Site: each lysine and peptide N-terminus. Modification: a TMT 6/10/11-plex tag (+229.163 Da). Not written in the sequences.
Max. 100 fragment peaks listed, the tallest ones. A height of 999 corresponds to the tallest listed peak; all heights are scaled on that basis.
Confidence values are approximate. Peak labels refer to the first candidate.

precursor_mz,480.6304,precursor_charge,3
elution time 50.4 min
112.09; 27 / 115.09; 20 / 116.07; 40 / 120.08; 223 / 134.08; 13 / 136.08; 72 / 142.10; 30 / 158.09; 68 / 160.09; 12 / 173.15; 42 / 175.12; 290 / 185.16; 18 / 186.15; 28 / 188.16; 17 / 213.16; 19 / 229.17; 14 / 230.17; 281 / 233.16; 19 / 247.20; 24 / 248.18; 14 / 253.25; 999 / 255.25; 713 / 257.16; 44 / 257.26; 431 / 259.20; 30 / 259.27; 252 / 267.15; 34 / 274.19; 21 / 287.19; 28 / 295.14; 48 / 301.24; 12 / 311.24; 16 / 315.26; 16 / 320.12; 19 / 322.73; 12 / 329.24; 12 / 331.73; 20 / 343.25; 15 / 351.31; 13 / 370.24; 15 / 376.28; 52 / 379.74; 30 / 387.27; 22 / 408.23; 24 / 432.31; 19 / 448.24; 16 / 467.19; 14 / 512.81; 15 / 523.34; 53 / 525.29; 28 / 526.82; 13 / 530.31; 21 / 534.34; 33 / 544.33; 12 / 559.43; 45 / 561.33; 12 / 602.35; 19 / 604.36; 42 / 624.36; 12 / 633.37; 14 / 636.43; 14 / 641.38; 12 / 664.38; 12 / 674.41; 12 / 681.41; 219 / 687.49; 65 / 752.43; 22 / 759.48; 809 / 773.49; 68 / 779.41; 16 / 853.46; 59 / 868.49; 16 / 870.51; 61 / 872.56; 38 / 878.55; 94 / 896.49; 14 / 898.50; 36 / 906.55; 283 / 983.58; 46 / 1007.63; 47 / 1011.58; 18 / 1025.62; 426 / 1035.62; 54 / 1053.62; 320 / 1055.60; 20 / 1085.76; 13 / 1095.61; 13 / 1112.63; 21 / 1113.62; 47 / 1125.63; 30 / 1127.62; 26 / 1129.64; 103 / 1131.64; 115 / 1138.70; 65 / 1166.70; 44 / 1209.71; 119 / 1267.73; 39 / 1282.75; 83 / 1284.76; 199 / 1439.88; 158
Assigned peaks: [(112.09, "immonium R-NH3"), (120.08, "immonium F"), (158.09, "y1-NH3"), (175.12, "y1"), (230.17, "intact tag"), (257.16, "y2-NH3"), (274.19, "y2"), (320.12, "int GDF"), (322.73, "b2++"), (370.24, "y3-NH3"), (387.27, "y3"), (408.23, "int FFL"), (467.19, "int GDFF"), (534.34, "y4"), (559.43, "a1"), (664.38, "y5-NH3"), (681.41, "y5"), (759.48, "b3"), (779.41, "y6-NH3"), (853.46, "y7"), (878.55, "a4"), (906.55, "b4"), (1025.62, "a5"), (1053.62, "b5"), (1138.70, "a6"), (1166.70, "b6"), (1439.88, "prec")]
Potential peptides:
- KGDFFLVR (confidence 0.99)
Mods: only the fixed ones | Error: -0.6 ppm | Share of listed intensity explained: 44% | Bond coverage: 7 of 7 | Order not shown by the fragments: none

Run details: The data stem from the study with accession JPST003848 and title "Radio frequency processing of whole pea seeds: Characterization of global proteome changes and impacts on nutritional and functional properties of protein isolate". This sample is of Lathyrus oleraceus subsp. oleraceus origin. Sample details: material: seed protein isolate. Peptides were generated by digestion with trypsin. The experiment used Q Exactive as its mass spectrometer.